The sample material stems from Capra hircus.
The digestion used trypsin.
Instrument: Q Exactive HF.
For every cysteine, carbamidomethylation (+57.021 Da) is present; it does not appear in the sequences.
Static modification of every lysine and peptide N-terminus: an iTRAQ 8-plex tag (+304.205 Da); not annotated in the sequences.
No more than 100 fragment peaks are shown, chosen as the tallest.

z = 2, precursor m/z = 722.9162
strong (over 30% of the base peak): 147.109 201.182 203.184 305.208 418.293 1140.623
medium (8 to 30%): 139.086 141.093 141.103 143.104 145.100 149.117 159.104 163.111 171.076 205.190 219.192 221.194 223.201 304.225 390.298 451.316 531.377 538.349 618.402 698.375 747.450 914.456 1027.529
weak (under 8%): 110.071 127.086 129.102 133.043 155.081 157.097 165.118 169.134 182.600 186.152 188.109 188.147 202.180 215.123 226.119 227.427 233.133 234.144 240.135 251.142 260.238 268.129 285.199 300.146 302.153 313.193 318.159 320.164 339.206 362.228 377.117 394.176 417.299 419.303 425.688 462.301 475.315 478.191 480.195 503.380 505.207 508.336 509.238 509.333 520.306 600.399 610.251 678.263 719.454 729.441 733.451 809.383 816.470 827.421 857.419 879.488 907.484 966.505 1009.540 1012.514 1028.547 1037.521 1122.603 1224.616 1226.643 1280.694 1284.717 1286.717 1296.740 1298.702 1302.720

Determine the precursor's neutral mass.
Using (m/z − 1.00728) × 2, the mass is 1443.818 Da.

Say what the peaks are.
y1+ (451.316); y2+ (538.349); y3+ (698.375); y4+ (827.421); y5+ (914.456); y6+ (1027.529); b1+ (418.293); b2+ (531.377); b3+ (618.402); b4+ (747.450); b5+ (907.484); y6-H2O+ (1009.540); b3-H2O+ (600.399); b4-H2O+ (729.441); a1+ (390.298); a2+ (503.380); a4+ (719.454); a5+ (879.488); C(cam) immonium (133.043); cleaved tag (305.208)

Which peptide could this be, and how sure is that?
IISECSK
Conf.: 99%
Could also be: n/a